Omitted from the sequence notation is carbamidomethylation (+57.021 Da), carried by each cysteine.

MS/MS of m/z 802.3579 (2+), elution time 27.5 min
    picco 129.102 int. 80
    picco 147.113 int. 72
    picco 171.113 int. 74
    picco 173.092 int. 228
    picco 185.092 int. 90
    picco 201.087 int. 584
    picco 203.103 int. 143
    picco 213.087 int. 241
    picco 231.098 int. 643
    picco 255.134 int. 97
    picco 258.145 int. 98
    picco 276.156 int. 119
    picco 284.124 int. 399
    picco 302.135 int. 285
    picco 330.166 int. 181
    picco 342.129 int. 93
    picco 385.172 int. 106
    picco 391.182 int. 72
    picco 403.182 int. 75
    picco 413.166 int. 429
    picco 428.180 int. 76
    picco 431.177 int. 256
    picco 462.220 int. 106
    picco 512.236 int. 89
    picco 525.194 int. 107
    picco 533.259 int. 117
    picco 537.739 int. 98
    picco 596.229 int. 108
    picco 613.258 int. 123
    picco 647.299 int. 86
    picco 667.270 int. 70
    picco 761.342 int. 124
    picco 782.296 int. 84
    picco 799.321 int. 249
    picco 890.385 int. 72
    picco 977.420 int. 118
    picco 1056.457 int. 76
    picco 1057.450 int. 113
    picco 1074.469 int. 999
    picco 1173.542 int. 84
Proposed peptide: AETEVPSENNAADEK
Assignment confidence: 99%
Chemical formula: C64H102N18O30
Explained intensity: 86%
Protein match: Peptidyl-prolyl cis-trans isomerase (TDE_2287, Q73KD1)
Residues: 28-42
Measured neutral mass: 1602.701 Da
Order taken from the database: A1-E2
Peak labels:
147.11: y1 +K
276.16: y2 +E
391.18: y3 +D
462.22: y4 +A
533.26: y5 +A
647.30: y6 +N
761.34: y7 +N
890.39: y8 +E
977.42: y9 +S
1074.47: y10 +P
537.74: y10 2+
1173.54: y11 +V
201.09: b2 +AE
302.14: b3 +T
431.18: b4 +E
129.10: y1-H2O
258.15: y2-H2O
1056.46: y10-H2O
1057.45: y10-NH3
284.12: b3-H2O
413.17: b4-H2O
512.24: b5-H2O
173.09: a2
403.18: a4
185.09: internal PS
203.10: internal ET-CO
213.09: internal ET-H2O
231.10: internal ET
330.17: internal TEV
428.18: internal PSEN
613.26: internal PSENNA

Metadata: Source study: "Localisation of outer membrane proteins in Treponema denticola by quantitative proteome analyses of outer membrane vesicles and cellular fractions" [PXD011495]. The sample material stems from Treponema denticola ATCC 35405. SDS-PAGE for 6 min, in-gel trypsin digestion, Orbitrap (Q Exactive) LC-MS/MS, label-free quantification with MaxQuant. Sample details: strain: ATCC 35405. Protein cleavage by trypsin. Instrument: Q Exactive.